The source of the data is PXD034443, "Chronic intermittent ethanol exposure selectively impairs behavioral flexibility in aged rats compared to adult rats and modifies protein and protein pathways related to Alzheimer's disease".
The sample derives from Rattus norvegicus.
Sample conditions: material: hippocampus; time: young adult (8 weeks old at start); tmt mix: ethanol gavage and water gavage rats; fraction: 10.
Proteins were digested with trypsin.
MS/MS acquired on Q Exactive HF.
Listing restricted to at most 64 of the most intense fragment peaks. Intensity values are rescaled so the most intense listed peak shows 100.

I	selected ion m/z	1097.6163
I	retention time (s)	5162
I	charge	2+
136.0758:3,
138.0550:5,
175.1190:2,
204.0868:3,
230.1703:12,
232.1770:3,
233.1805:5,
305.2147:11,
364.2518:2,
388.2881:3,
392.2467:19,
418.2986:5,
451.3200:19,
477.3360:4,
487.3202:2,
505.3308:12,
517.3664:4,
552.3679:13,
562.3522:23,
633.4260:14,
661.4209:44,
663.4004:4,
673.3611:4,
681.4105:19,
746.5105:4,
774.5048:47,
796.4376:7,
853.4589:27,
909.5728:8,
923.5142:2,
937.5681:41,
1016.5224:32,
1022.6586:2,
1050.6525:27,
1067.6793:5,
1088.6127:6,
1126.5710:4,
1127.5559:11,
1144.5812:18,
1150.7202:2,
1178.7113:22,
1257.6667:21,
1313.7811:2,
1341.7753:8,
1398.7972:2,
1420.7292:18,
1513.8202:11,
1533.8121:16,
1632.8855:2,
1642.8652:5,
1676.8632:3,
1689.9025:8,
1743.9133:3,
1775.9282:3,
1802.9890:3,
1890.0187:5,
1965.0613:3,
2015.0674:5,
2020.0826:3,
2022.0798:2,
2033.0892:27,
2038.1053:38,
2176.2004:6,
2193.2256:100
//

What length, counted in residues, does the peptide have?
It contains 14 residues.

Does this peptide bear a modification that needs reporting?
Yes, report a TMTpro tag on the N-terminus and a TMTpro tag on K14.

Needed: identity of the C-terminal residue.
Lysine (K)

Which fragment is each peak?
imm Y = 136.0758; cleaved tag = 305.2147; a1 = 364.2518; b1 = 392.2467; y1 = 451.3200; a2 = 477.3360; b2-18 = 487.3202; b2 = 505.3308; y2 = 552.3679; b3 = 562.3522; a4 = 633.4260; b4 = 661.4209; y3-18 = 663.4004; y3 = 681.4105; a5 = 746.5105; b5 = 774.5048; y4 = 796.4376; y5 = 853.4589; a6 = 909.5728; b6 = 937.5681; y6 = 1016.5224; a7 = 1022.6586; b7 = 1050.6525; p-18^2 = 1088.6127; y7-18 = 1126.5710; y7-17 = 1127.5559; y7 = 1144.5812; a8 = 1150.7202; b8 = 1178.7113; y8 = 1257.6667; a9 = 1313.7811; b9 = 1341.7753; b10 = 1398.7972; y9 = 1420.7292; b11 = 1513.8202; y10 = 1533.8121; y11 = 1632.8855; b12 = 1642.8652; y12 = 1689.9025; b13 = 1743.9133; y13 = 1802.9890

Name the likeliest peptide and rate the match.
[+304.2071]-SLGVLYLQYGDETK[+304.2071] 99%

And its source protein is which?
Enhancer trap locus 4 (Etl4, A0A8I6GEH8), residues 235 to 248; number of other genes with the same peptide: 1.

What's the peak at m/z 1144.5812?
m/z 1144.5812 is labelled y7, which refers to the last 7 residues (QYGDETK), charge 1+.

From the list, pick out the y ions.
y1, y2, y3, y4, y5, y6, y7, y8, y9, y10, y11, y12 and y13.